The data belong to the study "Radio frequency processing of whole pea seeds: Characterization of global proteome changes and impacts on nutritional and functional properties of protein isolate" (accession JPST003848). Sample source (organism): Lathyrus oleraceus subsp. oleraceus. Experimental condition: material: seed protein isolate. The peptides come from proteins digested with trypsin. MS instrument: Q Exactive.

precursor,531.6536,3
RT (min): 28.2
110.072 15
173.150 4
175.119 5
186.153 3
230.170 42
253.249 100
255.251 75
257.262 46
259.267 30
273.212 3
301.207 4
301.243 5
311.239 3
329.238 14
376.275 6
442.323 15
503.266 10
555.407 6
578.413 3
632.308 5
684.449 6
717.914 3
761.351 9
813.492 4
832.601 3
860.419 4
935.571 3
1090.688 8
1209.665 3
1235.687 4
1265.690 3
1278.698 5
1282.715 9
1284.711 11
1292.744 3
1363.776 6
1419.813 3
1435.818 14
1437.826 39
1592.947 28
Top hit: [TMT6plex]-ASDEEVK[TMT6plex]K[TMT6plex]
Confidence: 90%
Also possible: none close
PTMs: a TMT 6/10/11-plex tag on the N-terminus, a TMT 6/10/11-plex tag on K7 and a TMT 6/10/11-plex tag on K8; Molecular formula: C61[13C]12H124N13[15N]3O22; Protein: aminopyrimidine aminohydrolase (KIW84_040874, A0A9D4X6M2); Organism: Pisum sativum; Order not shown by the fragments: S2-D3
What each peak is: intact tag 230.170 | a1 273.212 | b1 301.207 | y1 376.275 | b3 503.266 | b4 632.308 | b5 761.351 | y3 832.601 | b6 860.419 | y5 1090.688 | y7 1292.744 | precursor 1592.947